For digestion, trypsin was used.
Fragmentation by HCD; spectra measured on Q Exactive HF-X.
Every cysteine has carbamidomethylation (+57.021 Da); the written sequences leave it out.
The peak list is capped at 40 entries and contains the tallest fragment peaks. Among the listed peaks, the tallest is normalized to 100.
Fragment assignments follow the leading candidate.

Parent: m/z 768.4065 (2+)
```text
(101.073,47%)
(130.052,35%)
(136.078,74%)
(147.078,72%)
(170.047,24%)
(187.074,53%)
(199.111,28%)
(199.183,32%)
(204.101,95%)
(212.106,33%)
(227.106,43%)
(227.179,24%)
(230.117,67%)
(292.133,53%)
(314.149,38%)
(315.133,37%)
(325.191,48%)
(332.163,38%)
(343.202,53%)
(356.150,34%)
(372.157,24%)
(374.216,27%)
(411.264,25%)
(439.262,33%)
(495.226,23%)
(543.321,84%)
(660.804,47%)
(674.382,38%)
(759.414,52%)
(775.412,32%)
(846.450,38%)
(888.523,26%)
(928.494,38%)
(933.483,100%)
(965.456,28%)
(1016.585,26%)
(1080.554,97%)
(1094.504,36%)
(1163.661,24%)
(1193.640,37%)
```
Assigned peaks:
m/z 147.08: y1
m/z 204.10: y2
m/z 332.16: y3
m/z 495.23: y4
m/z 227.18: b2
m/z 374.22: b3
m/z 928.49: b8
m/z 130.05: y1-NH3
m/z 187.07: y2-NH3
m/z 314.15: y3-H2O
m/z 315.13: y3-NH3
m/z 199.18: a2
m/z 101.07: imm Q
m/z 136.08: imm Y
Best match: IIM[Oxidation]SPIQELYQGQ
Confidence: secure
Chemical formula: C68H110N16O22S
Intensity explained: 36%
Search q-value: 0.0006
Probable second peptide in the scan: QTLLFSATMPDAIK (2+, m/z 768.42): b2 230.12, b3 343.20, y5 543.32, y7 775.41, y8 846.45, y9 933.48, y10 1080.55, y11 1193.64